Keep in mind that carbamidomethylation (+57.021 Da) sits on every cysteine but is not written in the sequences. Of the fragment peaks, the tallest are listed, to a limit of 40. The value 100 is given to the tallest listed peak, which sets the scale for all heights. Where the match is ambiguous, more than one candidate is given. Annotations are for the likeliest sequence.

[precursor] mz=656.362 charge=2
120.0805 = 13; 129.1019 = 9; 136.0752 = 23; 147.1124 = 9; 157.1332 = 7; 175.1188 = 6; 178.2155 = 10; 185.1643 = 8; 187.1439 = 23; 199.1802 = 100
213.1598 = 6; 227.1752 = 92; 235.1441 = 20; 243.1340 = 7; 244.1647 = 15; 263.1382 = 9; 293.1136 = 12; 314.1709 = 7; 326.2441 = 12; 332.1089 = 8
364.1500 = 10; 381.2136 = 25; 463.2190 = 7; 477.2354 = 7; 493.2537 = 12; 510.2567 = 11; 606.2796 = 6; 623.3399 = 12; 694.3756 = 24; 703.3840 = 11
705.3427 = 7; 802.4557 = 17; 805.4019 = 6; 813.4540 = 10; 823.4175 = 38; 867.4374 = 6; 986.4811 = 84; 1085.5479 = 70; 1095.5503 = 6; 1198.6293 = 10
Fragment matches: 147.1124 [y1], 381.2136 [y3], 510.2567 [y4], 623.3399 [y5], 694.3756 [y6], 823.4175 [y7], 986.4811 [y8], 1085.5479 [y9], 1198.6293 [y10], 227.1752 [b2], 326.2441 [b3], 129.1019 [y1-H2O], 805.4019 [y7-H2O], 199.1802 [a2], 185.1643 [int(LV-CO)], 213.1598 [int(LV)], 235.1441 [int(VY-CO)], 243.1340 [int(LE)], 263.1382 [int(VY)], 293.1136 [int(YE)], 314.1709 [int(EAL)], 364.1500 [int(YEA)], 463.2190 [int(VYEA)], 477.2354 [int(YEAL)], 136.0752 [imm Y]
Best candidate: LLVYEALEYAK, confident, 99%
Modified residues: none
Theoretical neutral mass: 1310.7122 Da
Share of listed intensity explained: 80%
Bond coverage: 9 of 10
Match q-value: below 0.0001
Protein match: Regulator of microtubule dynamics protein 1 (RMDN1, Q96DB5)
Position in protein: 141-151
Species: Homo sapiens
Order not fixed by the main ion series: Y9-A10

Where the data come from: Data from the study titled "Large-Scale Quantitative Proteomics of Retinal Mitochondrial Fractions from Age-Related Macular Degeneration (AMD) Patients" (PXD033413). Organism(s): Homo sapiens. Conditions of this sample: material: retinal pigment epithelium, organelle-enriched fraction; clinical group: early AMD (Minnesota Grading System stage 2). Digested with trypsin. Instrument of acquisition: Orbitrap Fusion Lumos.